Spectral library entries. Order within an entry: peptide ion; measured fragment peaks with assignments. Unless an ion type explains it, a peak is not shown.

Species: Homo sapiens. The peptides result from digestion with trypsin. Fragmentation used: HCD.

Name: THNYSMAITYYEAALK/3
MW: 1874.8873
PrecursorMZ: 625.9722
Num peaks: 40
129.103 12 y1-H2O
130.087 4 y1-NH3
136.076 55 imm(Y)
147.113 10 y1
197.129 4 internal IT-H2O
215.140 9 internal IT
237.124 32 internal TY-CO
239.115 17 b2
260.198 7 y2
265.119 9 internal TY
331.235 7 y3
353.158 4 b3
364.151 9 internal YEA
402.275 14 y4
403.170 12 b7²⁺
429.225 4 y7²⁺
479.751 6 y8²⁺
501.229 11 b9-H2O²⁺
510.237 11 b9²⁺
516.221 8 b4
531.317 20 y5
585.244 10 b5-H2O
603.250 11 b5
619.967 8 prec-H2O³⁺
620.307 10 prec-H2O³⁺ isotope
694.381 86 y6
716.287 14 b6-H2O
734.289 25 b6
777.340 9 a7
787.321 18 b7-H2O
788.308 13 b7-NH3
805.331 100 b7
857.443 74 y7
900.406 4 b8-H2O
901.403 4 b8-H2O isotope
918.417 26 b8
958.494 84 y8
1001.459 14 b9-H2O
1019.461 7 b9
1071.585 11 y9
Reliability: confident